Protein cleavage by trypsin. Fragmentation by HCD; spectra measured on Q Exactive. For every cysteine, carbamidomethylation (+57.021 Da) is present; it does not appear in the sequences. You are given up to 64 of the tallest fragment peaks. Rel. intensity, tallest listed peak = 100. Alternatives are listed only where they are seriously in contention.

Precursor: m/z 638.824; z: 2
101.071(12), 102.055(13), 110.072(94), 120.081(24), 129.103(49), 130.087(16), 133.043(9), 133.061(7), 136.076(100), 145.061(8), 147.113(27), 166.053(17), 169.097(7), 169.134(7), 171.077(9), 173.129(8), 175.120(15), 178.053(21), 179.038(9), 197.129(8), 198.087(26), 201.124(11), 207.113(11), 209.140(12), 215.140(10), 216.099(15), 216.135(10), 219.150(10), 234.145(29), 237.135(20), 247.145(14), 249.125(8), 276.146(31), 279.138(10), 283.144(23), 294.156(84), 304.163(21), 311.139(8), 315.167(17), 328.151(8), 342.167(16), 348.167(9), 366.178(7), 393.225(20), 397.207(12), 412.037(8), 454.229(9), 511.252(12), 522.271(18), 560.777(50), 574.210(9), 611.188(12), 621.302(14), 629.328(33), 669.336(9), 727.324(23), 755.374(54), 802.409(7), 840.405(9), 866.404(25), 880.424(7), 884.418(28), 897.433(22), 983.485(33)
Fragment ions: 102.055 -> immonium E, 110.072 -> immonium H, 120.081 -> immonium F, 129.103 -> a2, 130.087 -> y1-NH3, 136.076 -> immonium Y, 147.113 -> y1, 209.140 -> int VH-CO, 216.135 -> y2-H2O, 234.145 -> y2, 237.135 -> int VH, 276.146 -> b3-H2O, 294.156 -> b3, 348.167 -> int HVE-H2O, 366.178 -> int HVE, 393.225 -> b4, 397.207 -> y3, 454.229 -> y4, 511.252 -> y5, 522.271 -> b5, 560.777 -> y10++, 755.374 -> y7, 866.404 -> y8-H2O, 880.424 -> b9, 884.418 -> y8, 983.485 -> y9
Putative peptide: GVHVEPFGGYSK, high
Formula: C59H85N15O17 | Monoisotopic mass: 1275.6248 Da | Intensity explained: 62% | Measured neutral mass: 1275.633 Da | Peptide ends: one end was not made by the enzyme